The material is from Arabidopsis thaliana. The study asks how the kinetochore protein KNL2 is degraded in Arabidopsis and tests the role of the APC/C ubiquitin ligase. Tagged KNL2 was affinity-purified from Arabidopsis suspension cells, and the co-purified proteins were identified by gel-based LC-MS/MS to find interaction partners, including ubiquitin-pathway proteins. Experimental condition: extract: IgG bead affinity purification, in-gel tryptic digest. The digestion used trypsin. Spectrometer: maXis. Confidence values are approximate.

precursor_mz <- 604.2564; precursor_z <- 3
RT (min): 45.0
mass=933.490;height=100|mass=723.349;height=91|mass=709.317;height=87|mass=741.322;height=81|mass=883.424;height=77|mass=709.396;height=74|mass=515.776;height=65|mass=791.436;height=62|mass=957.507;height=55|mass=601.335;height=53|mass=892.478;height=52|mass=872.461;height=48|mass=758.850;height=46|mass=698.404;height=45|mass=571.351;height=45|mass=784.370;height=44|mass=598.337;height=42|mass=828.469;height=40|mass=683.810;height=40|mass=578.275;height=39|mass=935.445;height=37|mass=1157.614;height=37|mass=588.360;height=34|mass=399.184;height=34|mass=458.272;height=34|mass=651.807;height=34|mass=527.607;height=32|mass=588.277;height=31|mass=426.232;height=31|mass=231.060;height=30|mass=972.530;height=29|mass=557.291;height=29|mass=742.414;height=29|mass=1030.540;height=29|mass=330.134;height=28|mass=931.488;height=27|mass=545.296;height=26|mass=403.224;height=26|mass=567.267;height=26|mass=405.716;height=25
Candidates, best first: {"DDVDFFSHLEM[Oxidation]HM[Oxidation]R": 0.60, "anything else": 0.40}
Identified fragments: 683.810 -> y10++ | 741.322 -> y11++ | 231.060 -> b2 | 330.134 -> b3 | 651.807 -> y10-CH4SO++ | 709.317 -> y11-CH4SO++